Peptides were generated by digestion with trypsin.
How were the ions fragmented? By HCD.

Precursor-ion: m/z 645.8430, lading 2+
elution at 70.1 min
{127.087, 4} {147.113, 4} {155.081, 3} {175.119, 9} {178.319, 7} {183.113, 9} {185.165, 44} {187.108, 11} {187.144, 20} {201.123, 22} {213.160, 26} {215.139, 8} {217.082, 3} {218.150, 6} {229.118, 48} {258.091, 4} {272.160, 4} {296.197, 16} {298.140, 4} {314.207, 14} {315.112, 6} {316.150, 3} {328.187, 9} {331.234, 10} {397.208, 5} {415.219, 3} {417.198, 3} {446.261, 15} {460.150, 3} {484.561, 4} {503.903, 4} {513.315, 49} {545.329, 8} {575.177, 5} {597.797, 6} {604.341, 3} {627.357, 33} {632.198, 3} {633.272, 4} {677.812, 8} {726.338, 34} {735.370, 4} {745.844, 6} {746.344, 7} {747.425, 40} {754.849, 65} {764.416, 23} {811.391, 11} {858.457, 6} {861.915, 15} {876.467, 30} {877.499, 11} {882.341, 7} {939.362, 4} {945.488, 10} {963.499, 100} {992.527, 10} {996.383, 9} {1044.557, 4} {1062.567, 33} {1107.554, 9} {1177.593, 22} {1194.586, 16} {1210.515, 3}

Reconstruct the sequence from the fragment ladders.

The precursor m/z of 645.8430 at charge 2+ translates to a neutral mass of 1289.671 Da.

y series from the C-terminal end, starting value H2O + H+ (19.018):
y1 147.113: +128.095 = K
y2 218.150: +71.037 = A
y3 331.234: +113.084 = L/I
y4 446.261: +115.027 = D
y5 545.329: +99.068 = V
y7 747.425: +202.096 = a gap that fits A + M, or T + T (order open)
y8 876.467: +129.042 = E
y9 963.499: +87.032 = S
y10 1062.567: +99.068 = V
y11 1177.593: +115.026 = D
From: last y ion; to: whole peptide (MH+); difference: 113.09 = L/I

For the b series, read from the N-terminus and start from a proton (1.007):
b2 229.118: +228.111 = a gap that fits D + L/I, or E + V, or M + P (order open)
b3 328.187: +99.069 = V
b4 415.219: +87.032 = S

So far the sequence reads LDVSE{202.096}VDLAK, with masses in place of the unread parts. L is written for L/I.

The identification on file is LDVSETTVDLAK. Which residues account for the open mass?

TT accounts for the 202.096 gap (calc. 202.095).
The peptide's calculated mass is 1289.671 Da.

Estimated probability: 0.95
Peak annotations: 147.11: y1, 218.15: y2, 331.23: y3, 446.26: y4, 545.33: y5, 747.43: y7, 876.47: y8, 963.50: y9, 1062.57: y10, 1177.59: y11, 229.12: b2, 328.19: b3, 415.22: b4, 314.21: y3-NH3, 858.46: y8-H2O, 945.49: y9-H2O, 1044.56: y10-H2O, 397.21: b4-H2O, 201.12: a2, 187.11: VS internal, 217.08: SE internal, 298.14: VSE-H2O internal, 316.15: VSE internal, 417.20: VSET internal